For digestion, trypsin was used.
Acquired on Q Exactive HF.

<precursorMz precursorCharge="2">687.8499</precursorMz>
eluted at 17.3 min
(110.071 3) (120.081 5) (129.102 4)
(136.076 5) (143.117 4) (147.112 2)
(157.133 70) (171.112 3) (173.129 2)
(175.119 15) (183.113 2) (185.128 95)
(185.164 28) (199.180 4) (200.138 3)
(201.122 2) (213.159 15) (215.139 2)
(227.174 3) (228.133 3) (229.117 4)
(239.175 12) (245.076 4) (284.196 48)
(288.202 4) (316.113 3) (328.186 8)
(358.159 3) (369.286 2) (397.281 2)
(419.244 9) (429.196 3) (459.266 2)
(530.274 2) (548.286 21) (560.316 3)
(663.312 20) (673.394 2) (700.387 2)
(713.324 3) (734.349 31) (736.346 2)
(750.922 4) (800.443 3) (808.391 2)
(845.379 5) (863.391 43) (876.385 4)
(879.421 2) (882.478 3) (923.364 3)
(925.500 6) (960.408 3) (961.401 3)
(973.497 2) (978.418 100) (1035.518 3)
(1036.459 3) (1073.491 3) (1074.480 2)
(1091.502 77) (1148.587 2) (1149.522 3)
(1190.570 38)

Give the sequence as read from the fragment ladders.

The precursor m/z of 687.8499 at charge 2+ translates to a neutral mass of 1373.685 Da.

y series, C-terminal end first, starting from the mass of water plus a proton (19.018):
y1 175.119: +156.101 = R
y2 288.202: +113.083 = L/I
y3 419.244: +131.042 = M
y4 548.286: +129.042 = E
y5 663.312: +115.026 = D
y6 734.349: +71.037 = A
y7 863.391: +129.042 = E
y8 978.418: +115.027 = D
y9 1091.502: +113.084 = L/I
y10 1190.570: +99.068 = V
Remainder from the last y ion to MH+: 184.12 = a gap (could be A + L/I, in either order)

b series, reading in from the N-terminus, initial value a proton (1.007):
b2 185.128: +184.121 = a gap (could be A + L/I, in either order)
b3 284.196: +99.068 = V
b4 397.281: +113.085 = L/I

What the steps support is <184.121>VLDEADEMLR; they leave the rest open. Each L may be isoleucine.

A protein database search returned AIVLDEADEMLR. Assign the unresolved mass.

184.121: AI, 184.121 by calculation
The whole peptide comes to 1373.686 Da, against 1373.685 measured.

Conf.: secure
What each peak is: a2+ (157.133); y1+ (175.119); b2+ (185.128); IV-CO internal (185.164); LD-CO internal (201.122); IV internal (213.159); LD internal (229.117); DE internal (245.076); b3+ (284.196); y2+ (288.202); DEA internal (316.113); VLD internal (328.186); LDE internal (358.159); a4+ (369.286); b4+ (397.281); y3+ (419.244); LDEA internal (429.196); y4-H2O+ (530.274); y4+ (548.286); y5+ (663.312); y6+ (734.349); y7-H2O+ (845.379); y7+ (863.391); y8-H2O+ (960.408); y8-NH3+ (961.401); y8+ (978.418); y9-H2O+ (1073.491); y9-NH3+ (1074.480); y9+ (1091.502); y10+ (1190.570)